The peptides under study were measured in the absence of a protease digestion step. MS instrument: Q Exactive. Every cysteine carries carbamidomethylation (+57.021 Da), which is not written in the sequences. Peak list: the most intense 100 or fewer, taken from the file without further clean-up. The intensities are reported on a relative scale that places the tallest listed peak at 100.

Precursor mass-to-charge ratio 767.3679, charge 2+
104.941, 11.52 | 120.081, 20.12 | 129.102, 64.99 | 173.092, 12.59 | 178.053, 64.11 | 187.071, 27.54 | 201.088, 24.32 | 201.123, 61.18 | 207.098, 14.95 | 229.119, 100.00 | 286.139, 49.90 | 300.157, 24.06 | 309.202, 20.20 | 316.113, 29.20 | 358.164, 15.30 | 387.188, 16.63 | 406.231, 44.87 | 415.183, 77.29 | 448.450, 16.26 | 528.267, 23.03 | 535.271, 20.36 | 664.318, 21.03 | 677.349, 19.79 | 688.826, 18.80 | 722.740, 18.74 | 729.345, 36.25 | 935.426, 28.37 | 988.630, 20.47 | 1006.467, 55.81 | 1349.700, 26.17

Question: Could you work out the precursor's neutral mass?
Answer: With 1.00728 as the proton mass, (m/z − 1.00728) × 2 = 1532.721 Da.

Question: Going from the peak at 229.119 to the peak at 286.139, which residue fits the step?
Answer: The residue mass of glycine (G) is 57.021, which matches the gap of 57.020.

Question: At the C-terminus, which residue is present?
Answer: Serine (S)

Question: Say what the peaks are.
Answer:
internal-AT 173.092
internal-EG 187.071
internal-AE 201.088
a(2) 201.123
y(2) 207.098
b(2) 229.119
b(3) 286.139
internal-GEI 300.157
internal-EGE 316.113
a(4) 387.188
y(4) 406.231
b(4) 415.183
b(5) 528.267
y(5) 535.271
b(13)++ 664.318
y(7) 677.349
y(9) 935.426
y(10) 1006.467

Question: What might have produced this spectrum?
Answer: VEGEIAEEAAEKATS (0.99)

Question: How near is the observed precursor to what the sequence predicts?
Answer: Taking 767.3676 as the calculated m/z, the error equals +0.4 ppm.